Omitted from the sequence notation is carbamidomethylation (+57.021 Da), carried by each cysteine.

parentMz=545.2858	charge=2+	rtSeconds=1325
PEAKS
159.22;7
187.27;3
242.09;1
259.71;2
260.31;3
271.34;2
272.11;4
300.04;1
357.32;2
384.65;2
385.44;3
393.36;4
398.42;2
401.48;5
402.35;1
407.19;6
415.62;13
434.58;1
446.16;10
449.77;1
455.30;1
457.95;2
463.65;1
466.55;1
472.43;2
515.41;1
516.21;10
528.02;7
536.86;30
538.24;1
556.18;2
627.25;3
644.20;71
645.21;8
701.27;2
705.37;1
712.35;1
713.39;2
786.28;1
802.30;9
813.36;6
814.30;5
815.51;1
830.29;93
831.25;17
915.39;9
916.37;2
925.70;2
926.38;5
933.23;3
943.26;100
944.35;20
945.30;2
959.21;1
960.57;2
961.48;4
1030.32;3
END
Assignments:
| m/z | ion |
|---|---|
| 260.31 | y2 |
| 446.16 | y3 |
| 933.23 | y7 |
| 516.21 | b4 |
| 644.20 | b5 |
| 830.29 | b6 |
| 415.62 | b6²⁺ |
| 943.26 | b7 |
| 627.25 | b5-NH3 |
| 813.36 | b6-NH3 |
| 926.38 | b7-NH3 |
| 802.30 | y6-NH3 or a6 |
| 915.39 | a7 or y7-H2O |
| 159.22 | Imm-W |
| 645.21 | b5 isotope |
| 831.25 | b6 isotope |
| 944.35 | b7 isotope |
Best candidate: RNNMQWIK 99%
Elemental formula: C47H76N16O12S | Monoisotopic mass: 1088.5549 Da | Precursor mass error: +1.9 ppm | Share of listed intensity explained: 77% | Source protein: Aldehyde-alcohol dehydrogenase (C8U37_1337, A0A2T5I843)

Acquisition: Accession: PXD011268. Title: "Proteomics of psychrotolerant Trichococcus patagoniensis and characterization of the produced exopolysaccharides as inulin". Material from Trichococcus patagoniensis was analysed. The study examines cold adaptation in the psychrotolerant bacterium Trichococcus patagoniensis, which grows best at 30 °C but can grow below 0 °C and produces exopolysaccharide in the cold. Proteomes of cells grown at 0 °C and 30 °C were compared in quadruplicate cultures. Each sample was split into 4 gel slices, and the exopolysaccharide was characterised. The sample: strain: DSM 18806T; material: cells; treatment: growth at 30 °C; extract: French press lysate, in-gel tryptic digest; fraction: gel slice a. Digested with trypsin. MS2 spectra: CID, acquired on LTQ Orbitrap. Expect fragment mass errors of up to 0.5 m/z.